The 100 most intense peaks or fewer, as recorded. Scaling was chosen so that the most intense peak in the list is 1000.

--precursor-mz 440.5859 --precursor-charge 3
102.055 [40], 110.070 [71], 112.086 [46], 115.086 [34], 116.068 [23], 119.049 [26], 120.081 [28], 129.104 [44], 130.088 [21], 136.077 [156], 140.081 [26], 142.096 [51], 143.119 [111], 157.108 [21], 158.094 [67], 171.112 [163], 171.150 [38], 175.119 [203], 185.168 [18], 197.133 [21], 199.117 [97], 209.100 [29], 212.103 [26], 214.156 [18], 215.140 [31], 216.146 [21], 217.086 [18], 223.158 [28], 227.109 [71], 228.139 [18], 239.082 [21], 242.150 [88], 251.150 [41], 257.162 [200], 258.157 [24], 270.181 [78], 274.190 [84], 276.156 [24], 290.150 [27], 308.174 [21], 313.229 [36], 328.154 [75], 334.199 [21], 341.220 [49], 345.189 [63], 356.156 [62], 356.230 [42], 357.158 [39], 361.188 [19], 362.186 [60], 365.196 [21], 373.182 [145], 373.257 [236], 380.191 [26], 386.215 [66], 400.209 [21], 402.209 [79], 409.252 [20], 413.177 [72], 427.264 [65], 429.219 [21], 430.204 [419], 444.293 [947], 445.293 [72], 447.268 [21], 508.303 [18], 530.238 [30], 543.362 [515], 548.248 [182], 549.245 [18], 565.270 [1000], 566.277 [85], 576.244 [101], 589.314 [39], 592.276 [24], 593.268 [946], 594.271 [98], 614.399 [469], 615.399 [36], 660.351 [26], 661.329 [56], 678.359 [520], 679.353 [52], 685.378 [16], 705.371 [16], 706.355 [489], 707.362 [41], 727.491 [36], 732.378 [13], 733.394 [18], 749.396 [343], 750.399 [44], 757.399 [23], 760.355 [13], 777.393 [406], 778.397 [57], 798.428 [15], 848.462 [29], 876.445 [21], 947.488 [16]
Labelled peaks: 102.06 -> imm(E), 112.09 -> imm(R-NH3), 136.08 -> imm(Y), 143.12 -> AV-CO internal, 157.11 -> y1-H2O, 158.09 -> y1-NH3, 171.11 -> AV internal, 175.12 -> y1, 216.15 -> a2, 242.15 -> AVA internal, 257.16 -> y2-NH3, 270.18 -> VAV internal, 274.19 -> y2, 341.22 -> AVAV internal, 345.19 -> a3, 356.16 -> b3-NH3, 356.23 -> y3-NH3, 373.18 -> b3, 373.26 -> y3, 380.19 -> b7-H2O 2+, 402.21 -> a4, 413.18 -> b4-NH3, 427.26 -> y4-NH3, 430.20 -> b4, 444.29 -> y4, 445.29 -> y4 13C, 543.36 -> y5, 565.27 -> a5, 566.28 -> a5 13C, 576.24 -> b5-NH3, 593.27 -> b5, 594.27 -> b5 13C, 614.40 -> y6, 615.40 -> y6 13C, 678.36 -> a6, 706.36 -> b6, 707.36 -> b6 13C, 727.49 -> y7, 749.40 -> a7, 750.40 -> a7 13C, 760.36 -> b7-NH3, 777.39 -> b7, 778.40 -> b7 13C, 848.46 -> a8, 876.45 -> b8, 947.49 -> b9
Peptide call: RSEGYLAVAVVR
Certainty: 99%
Elemental formula: C58H98N18O17
Mass error: +0.1 ppm
Explained intensity: 83%
Protein match: Lactotransferrin (LTF, G1TFW8)
Organism: Oryctolagus cuniculus
Residues whose order the peaks leave open: R1-E3

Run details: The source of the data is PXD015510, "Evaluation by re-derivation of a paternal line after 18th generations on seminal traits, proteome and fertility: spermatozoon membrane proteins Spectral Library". Sample species: Oryctolagus cuniculus cuniculus. Recorded for this sample: strain: paternal line R; material: spermatozoa. For digestion, trypsin was used. The experiment used TripleTOF 5600 as its mass spectrometer.